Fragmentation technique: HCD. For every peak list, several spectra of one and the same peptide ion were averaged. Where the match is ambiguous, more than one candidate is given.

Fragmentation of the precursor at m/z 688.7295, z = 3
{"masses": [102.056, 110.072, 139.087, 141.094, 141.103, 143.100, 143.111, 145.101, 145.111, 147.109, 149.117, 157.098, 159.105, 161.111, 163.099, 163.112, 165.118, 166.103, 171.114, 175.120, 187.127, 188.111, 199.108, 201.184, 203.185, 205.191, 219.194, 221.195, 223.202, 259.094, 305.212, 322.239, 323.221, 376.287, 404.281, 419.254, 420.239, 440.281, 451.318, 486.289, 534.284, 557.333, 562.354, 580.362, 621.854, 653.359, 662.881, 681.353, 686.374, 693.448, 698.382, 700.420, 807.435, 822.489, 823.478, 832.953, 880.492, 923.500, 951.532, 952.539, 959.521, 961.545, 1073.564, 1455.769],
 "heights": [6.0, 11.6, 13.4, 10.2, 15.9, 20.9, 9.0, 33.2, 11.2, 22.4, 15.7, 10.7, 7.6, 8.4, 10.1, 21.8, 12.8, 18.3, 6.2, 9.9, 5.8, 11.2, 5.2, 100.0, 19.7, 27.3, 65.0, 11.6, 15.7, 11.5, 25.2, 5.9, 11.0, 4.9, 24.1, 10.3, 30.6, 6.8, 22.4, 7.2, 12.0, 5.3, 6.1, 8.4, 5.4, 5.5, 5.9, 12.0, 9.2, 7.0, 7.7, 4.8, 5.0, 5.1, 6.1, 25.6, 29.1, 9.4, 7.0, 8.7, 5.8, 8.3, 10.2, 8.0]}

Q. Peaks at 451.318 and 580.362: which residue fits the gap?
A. Here the gap is 129.044, a match for glutamate (E) with its residue mass of 129.043.

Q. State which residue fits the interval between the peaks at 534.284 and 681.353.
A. The two peaks differ by 147.069; this matches phenylalanine (F), residue mass 147.068.

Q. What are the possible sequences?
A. [+304.2054]-DNFK[+304.2054]EELEK[+304.2054]
Estimated probability: 99%

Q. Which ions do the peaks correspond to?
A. 102.06 is imm. E, 305.21 is whole tag, 420.24 is b1, 451.32 is y1, 534.28 is b2, 557.33 is b4++, 562.35 is y2-H2O, 580.36 is y2, 621.85 is b5++, 653.36 is a3, 681.35 is b3, 686.37 is b6++, 693.45 is y3, 807.44 is b8++, 822.49 is y4, 951.53 is y5

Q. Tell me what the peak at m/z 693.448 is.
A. m/z 693.448: y3, the last 3 residues (LEK), charge 1+.

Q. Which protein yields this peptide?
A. L-arabinose-binding periplasmic protein (araF, P02924), residues 315 to 323.

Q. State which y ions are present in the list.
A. y1, y2, y3, y4 and y5.